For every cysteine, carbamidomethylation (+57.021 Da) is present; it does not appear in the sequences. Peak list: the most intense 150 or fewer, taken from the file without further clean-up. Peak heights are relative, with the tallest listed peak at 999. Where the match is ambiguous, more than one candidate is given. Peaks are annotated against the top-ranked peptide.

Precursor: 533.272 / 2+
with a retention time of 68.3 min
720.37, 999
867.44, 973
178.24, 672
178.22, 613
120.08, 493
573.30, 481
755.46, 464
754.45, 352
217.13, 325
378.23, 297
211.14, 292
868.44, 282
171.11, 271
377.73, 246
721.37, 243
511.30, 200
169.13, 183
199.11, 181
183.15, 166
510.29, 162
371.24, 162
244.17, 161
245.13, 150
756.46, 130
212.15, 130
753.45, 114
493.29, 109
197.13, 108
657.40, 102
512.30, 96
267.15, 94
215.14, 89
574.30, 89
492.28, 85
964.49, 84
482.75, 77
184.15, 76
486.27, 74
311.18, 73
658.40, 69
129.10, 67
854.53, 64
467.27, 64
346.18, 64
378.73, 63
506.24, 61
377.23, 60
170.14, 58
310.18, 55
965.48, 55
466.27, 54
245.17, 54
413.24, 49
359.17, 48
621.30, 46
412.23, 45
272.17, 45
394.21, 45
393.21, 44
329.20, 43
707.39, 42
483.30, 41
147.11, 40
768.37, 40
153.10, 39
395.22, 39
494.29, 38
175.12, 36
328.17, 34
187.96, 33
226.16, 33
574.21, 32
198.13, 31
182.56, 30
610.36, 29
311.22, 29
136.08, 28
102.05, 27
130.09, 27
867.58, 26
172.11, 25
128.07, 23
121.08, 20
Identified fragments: 215.14 y2, 371.24 y3, 486.27 y4, 573.30 y5, 720.37 y6, 867.44 y7, 964.49 y8, 482.75 y8++, 199.11 b2, 346.18 b3, 197.13 y2-H2O, 328.17 b3-H2O, 171.11 a2, 359.17 internal-SDR, 506.24 internal-FSDR, 120.08 imm F, 121.08 imm F M+1, 172.11 a2 M+1, 198.13 y2-H2O M+1, 574.30 y5 M+1, 721.37 y6 M+1, 868.44 y7 M+1
Call: TPFFSDRPV (confidence 99%)
Monoisotopic mass: 1064.5291 Da
Bonds covered: 7 of 8
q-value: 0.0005
Observed mass: 1064.529 Da
Termini: one end was not made by the enzyme

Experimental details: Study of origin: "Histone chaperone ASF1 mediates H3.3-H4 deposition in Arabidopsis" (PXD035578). Sample origin: Arabidopsis thaliana. Recorded for this sample: strain: Col-0; method: IP-MS, 140 min gradient, Orbitrap. Digested with trypsin. Precursors were fragmented using HCD.